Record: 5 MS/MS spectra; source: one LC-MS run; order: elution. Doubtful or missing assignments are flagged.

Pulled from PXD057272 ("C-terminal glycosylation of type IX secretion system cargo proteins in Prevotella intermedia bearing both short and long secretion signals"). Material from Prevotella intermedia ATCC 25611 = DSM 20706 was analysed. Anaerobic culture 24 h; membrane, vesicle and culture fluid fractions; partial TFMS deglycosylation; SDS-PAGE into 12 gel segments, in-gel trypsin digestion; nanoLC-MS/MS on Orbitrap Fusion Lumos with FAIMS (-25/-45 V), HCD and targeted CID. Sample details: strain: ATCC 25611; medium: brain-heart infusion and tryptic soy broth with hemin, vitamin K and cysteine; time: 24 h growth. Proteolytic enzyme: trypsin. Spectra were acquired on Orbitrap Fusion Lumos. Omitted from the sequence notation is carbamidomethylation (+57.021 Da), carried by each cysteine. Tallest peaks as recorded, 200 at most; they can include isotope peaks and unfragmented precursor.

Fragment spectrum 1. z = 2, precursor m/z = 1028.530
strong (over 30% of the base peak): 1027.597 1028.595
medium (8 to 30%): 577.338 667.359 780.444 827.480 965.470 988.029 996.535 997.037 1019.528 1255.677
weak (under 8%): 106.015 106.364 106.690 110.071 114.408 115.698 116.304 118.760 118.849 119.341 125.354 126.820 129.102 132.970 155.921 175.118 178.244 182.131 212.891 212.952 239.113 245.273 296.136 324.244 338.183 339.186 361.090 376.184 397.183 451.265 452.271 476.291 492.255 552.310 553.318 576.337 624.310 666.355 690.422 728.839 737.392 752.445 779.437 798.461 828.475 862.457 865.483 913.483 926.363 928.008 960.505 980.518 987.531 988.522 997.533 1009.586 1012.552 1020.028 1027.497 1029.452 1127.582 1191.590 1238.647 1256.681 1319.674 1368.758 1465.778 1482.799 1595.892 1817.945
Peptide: HTGTLNIKDVNM(+15.99)NIKGD(+14.02)R
Reliability: 0.35
Other contenders: HTGTLNIKDVNM(+15.99)NIK(+14.02)GDR [0.05]; anything else [0.60]
Same sequence; the site is what is uncertain.
Identified fragments (first sequence): prec-CH4SO++ 996.535; prec-CH4SO++ iso1 997.037; y11-CH4SO+ 1255.677; prec-H2O++ 1019.528; y10-CH4SO+ 1127.582; imm. H 110.071; b2+ 239.113; y9-CH4SO+ 1012.552; y8-CH4SO+ 913.483; prec-H2O++ iso1 1020.028; y1+ 175.118; y14-CH4SO+ 1595.892; b6+ 624.310; y11-CH4SO+ iso1 1256.681; y13-CH4SO+ 1482.799; b5-H2O+ 492.255; b7+ 737.392; y11+ 1319.674; prec-CH4SO++ iso2 997.533; y12-CH4SO+ 1368.758; b9+ 980.518; b8+ 865.483; y16+ 1817.945; y10+ 1191.590; b4+ 397.183; b3+ 296.136

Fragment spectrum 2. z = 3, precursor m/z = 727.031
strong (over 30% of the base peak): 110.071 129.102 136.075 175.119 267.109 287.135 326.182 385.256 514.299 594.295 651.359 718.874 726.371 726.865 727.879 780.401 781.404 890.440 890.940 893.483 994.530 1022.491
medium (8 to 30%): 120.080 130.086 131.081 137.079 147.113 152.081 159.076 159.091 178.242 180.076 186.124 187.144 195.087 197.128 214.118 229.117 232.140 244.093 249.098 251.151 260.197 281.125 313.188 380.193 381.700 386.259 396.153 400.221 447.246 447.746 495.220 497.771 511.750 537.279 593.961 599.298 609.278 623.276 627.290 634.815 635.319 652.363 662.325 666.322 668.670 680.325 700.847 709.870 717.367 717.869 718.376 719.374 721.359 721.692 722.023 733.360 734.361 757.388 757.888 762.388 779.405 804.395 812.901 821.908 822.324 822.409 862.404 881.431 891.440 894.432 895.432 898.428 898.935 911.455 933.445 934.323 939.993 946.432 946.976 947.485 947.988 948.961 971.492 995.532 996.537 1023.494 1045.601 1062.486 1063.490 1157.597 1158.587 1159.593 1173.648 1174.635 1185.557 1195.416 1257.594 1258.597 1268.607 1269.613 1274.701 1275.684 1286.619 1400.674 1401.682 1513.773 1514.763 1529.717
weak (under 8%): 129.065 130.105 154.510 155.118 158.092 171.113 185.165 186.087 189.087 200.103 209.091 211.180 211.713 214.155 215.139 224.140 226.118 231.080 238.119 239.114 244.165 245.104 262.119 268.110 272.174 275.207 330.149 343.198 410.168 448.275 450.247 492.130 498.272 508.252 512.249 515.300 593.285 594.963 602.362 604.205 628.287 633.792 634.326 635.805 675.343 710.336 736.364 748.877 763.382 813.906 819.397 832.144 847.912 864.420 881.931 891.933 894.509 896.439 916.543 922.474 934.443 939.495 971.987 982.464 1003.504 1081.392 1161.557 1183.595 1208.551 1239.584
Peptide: SAQIHELDQYTIEHEPIR
Reliability: 0.99
Order taken from the database: S1-A2, P16-I17
Identified fragments: y6+ 780.401; y5+ 651.359; imm. Y 136.075; y3+ 385.256; y8+ 994.530; y7+ 893.483; b3+ 287.135; imm. H 110.071; b9+ 1022.491; y1+ 175.119; y4+ 514.299; internal HE 267.109; y14++ 890.440; y6+ iso1 781.404; y5++ 326.182; b6+ 666.322; y8+ iso1 995.532; y9+ 1157.597; b8+ 894.432; b9+ iso1 1023.494; internal HELD 495.220; y5+ iso1 652.363; y10-NH3++ 634.815; y13++ iso1 822.409; a2+ 131.081; prec-NH3+++ 721.359; y15++ iso1 947.485; b2+ 159.076; y13++ 821.908; b7+ 779.405; y8++ 497.771; b4+ 400.221; y3+ iso1 386.259; y15++ 946.976; b9++ 511.750; y11++ 700.847; y12+ 1513.773; internal DQ 244.093; y12++ 757.388; y11+ 1400.674; internal IHE 380.193; y10-NH3++ iso1 635.319; internal IH 251.151; y12++ iso1 757.888; internal TI-CO 187.144; internal EHE 396.153; b8+ iso1 895.432; y14-H2O++ 881.431; y11+ iso1 1401.682; internal TI-H2O 197.128; y15++ iso2 947.988; imm. Y iso1 137.079; prec-NH3+++ iso2 722.023; y7++ 447.246; y13-H2O++ 812.901; prec-NH3+++ iso1 721.692; b10+ 1185.557; internal AQI 313.188; y7++ iso1 447.746; internal LD 229.117; internal HE-H2O 249.098; y8+ iso2 996.537; b5+ 537.279; y8++ iso1 498.272; internal TI 215.139; b10++ 593.285; internal HE-CO 239.114; y14-H2O++ iso1 881.931; b9++ iso1 512.249; y12-NH3++ 748.877; internal AQIH 450.247; y5-NH3+ 634.326; b8+ iso2 896.439; internal QIHE 508.252; y4+ iso1 515.300; y1-NH3+ 158.092; internal HE iso1 268.110; internal AQ 200.103

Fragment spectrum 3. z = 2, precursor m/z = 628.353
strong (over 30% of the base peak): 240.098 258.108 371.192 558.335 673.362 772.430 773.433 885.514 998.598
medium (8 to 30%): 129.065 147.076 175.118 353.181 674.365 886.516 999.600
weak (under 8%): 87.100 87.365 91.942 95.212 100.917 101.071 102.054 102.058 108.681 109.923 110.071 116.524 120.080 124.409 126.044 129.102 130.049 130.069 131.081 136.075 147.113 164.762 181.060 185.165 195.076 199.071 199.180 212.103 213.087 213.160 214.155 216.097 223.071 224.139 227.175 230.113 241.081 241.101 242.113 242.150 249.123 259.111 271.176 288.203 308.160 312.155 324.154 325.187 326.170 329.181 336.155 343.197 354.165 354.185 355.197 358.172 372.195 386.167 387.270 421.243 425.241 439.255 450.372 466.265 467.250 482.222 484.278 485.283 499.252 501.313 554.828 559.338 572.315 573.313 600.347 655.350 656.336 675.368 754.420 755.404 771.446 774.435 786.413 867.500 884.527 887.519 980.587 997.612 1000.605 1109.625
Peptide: no confident match

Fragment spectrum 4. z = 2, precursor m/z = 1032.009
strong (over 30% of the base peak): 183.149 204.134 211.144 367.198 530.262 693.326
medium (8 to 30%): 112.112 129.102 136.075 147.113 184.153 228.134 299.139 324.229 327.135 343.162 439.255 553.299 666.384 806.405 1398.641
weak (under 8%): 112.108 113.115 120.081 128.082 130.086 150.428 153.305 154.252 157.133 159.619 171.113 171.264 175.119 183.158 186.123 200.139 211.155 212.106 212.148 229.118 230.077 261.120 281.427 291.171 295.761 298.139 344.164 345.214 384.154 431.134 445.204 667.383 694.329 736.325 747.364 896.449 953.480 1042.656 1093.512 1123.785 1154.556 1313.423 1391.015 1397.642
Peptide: (+26.02)-ALIDNLNENSFLYYYGK
Reliability: 0.90
Order taken from the database: A1-L2, N7-E8, N9-S10
Identified fragments: a2+ 183.149; b2+ 211.144; y3+ 367.198; y2+ 204.134; y4+ 530.262; y5+ 693.326; b6+ 666.384; b4+ 439.255; b3+ 324.229; internal IDN 343.162; y1+ 147.113; b5+ 553.299; y1-H2O+ 129.102; imm. Y 136.075; y11+ iso1 1398.641; y6+ 806.405; internal YY-CO 299.139; a2+ iso1 184.153; internal NL 228.134; internal YY 327.135; internal DN 230.077; y11+ 1397.642; y9+ 1154.556; b2+ iso1 212.148; y7+ 953.480; b6+ iso1 667.383; internal NL-CO 200.139; b10-NH3+ 1093.512; y2-H2O+ 186.123; y5+ iso1 694.329; internal ID 229.118; internal YYG 384.154; y1-NH3+ 130.086; imm. F 120.081; internal IDN iso1 344.164

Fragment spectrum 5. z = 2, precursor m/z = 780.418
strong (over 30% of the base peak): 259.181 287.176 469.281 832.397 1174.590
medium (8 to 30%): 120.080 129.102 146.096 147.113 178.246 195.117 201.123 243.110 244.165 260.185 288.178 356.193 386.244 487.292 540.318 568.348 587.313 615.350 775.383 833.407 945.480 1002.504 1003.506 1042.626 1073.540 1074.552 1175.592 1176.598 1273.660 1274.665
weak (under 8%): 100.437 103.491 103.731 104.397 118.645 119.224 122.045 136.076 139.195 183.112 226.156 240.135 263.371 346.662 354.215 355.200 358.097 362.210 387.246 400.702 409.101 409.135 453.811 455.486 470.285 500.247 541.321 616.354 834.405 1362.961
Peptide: (+26.02)-LFVTAGLGGMSGAQPK
Reliability: 0.85
Other contenders: anything else [0.15]
Organism: Prevotella intermedia
Order taken from the database: L1-F2, G9-M10, S11-Q14
Identified fragments: b2+ 287.176; a2+ 259.181; b4-H2O+ 469.281; y9+ 832.397; y13+ 1174.590; b6+ 615.350; y11+ 1002.504; b3+ 386.244; y13+ iso1 1175.592; y11+ iso1 1003.506; y9+ iso1 833.407; y1-H2O+ 129.102; b4+ 487.292; a2+ iso1 260.185; b5-H2O+ 540.318; y2+ 244.165; y14+ 1273.660; y12+ 1073.540; b2+ iso1 288.178; y14+ iso1 1274.665; imm. F 120.080; y8+ 775.383; y12+ iso1 1074.552; y6+ 587.313; y1+ 147.113; y10+ 945.480; y13+ iso2 1176.598; internal VT 201.123; y2-H2O+ 226.156; b4-H2O+ iso1 470.285; b6+ iso1 616.354; b3+ iso1 387.246; y9+ iso2 834.405; y3-H2O+ 354.215; b5-H2O+ iso1 541.321; y3-NH3+ 355.200; internal VT-H2O 183.112